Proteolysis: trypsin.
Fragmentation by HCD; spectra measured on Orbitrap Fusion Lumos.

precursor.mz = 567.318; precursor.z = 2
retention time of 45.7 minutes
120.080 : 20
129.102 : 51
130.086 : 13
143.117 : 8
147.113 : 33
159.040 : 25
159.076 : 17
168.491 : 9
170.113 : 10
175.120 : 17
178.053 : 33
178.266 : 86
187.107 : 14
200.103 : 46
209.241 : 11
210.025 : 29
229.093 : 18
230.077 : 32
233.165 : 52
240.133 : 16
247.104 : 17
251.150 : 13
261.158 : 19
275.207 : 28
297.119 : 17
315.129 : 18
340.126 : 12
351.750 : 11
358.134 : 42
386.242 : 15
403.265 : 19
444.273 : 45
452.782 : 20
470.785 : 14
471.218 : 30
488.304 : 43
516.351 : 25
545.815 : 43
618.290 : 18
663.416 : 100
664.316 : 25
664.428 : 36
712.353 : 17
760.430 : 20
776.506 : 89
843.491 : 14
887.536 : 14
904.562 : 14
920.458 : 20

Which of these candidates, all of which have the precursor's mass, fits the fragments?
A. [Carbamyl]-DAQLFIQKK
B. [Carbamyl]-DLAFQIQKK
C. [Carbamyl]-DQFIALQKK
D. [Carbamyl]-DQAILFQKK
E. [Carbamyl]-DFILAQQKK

A, i.e. [Carbamyl]-DAQLFIQKK. Ion types: b and y; matched: 14 for A, 7 for B, 7 for C, 9 for D and 5 for E.

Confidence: fairly confident, 90%
Marked peaks:
ion	m/z
y1	147.113
y2	275.207
y3	403.265
y4	516.351
y5	663.416
y6	776.506
y7	904.562
y7++	452.782
y8++	488.304
b1	159.040
b2	230.077
b3	358.134
b4	471.218
b5	618.290
y1-H2O	129.102
y1-NH3	130.086
y3-NH3	386.242
y7-NH3	887.536
y7-NH3++	444.273
b3-H2O	340.126
internal-AQ	200.103
internal-LF-CO	233.165
internal-LF	261.158
immonium F	120.080